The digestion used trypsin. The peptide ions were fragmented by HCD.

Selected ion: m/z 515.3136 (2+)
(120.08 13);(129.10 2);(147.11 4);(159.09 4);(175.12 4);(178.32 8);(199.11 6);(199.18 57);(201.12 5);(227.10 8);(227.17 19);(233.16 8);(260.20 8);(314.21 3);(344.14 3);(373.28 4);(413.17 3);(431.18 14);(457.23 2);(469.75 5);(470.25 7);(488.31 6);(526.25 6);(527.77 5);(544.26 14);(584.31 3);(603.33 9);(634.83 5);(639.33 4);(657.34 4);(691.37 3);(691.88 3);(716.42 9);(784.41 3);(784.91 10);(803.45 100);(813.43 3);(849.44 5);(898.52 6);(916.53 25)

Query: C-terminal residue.
Lysine, written K.

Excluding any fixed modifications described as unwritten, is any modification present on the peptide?
The answer is no.

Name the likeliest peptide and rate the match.
ILSLDDIIK
Posterior probability: 0.99

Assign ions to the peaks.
{"147.11": "y1", "260.20": "y2", "373.28": "y3", "488.31": "y4", "603.33": "y5", "716.42": "y6", "803.45": "y7", "916.53": "y8", "227.17": "b2", "314.21": "b3", "657.34": "b6", "129.10": "y1-H2O", "898.52": "y8-H2O", "639.33": "b6-H2O", "199.18": "a2", "201.12": "int LS", "344.14": "int LDD", "431.18": "int SLDD", "457.23": "int LDDI"}

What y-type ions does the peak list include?
y1, y2, y3, y4, y5, y6, y7 and y8.

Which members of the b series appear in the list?
b2, b3 and b6.